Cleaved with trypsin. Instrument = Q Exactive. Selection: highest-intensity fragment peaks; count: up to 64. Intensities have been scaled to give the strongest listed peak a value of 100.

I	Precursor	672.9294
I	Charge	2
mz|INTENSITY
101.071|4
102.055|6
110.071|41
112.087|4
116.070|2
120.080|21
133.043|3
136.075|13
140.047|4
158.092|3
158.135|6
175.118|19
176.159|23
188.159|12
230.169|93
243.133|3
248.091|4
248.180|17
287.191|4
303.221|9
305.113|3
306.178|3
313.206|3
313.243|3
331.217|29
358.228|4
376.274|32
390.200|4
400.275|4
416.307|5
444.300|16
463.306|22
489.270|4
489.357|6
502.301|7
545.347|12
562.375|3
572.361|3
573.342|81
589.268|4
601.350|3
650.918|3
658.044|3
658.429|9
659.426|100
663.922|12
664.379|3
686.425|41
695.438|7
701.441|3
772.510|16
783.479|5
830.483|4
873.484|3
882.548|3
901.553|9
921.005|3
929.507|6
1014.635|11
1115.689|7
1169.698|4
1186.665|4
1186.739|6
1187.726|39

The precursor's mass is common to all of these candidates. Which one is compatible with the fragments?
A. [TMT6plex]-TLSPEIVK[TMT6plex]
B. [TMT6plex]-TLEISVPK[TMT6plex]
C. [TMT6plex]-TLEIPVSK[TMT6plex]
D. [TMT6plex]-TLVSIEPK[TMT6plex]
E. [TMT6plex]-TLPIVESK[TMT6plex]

Selected: C, [TMT6plex]-TLEIPVSK[TMT6plex].

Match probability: 0.99
Peak assignments: 659.426 is y4 | 230.169 is cleaved tag | 573.342 is b3 | 686.425 is b4 | 376.274 is y1 | 331.217 is b1 | 463.306 is y2 | 444.300 is b2 | 772.510 is y5 | 545.347 is a3 | 663.922 is parent-H2O^2 | 1014.635 is y7 | 901.553 is y6 | 658.429 is a4 | 303.221 is a1 | 102.055 is E immonium | 416.307 is a2 | 783.479 is b5 | 882.548 is b6 | 562.375 is y3 | 243.133 is int(LE)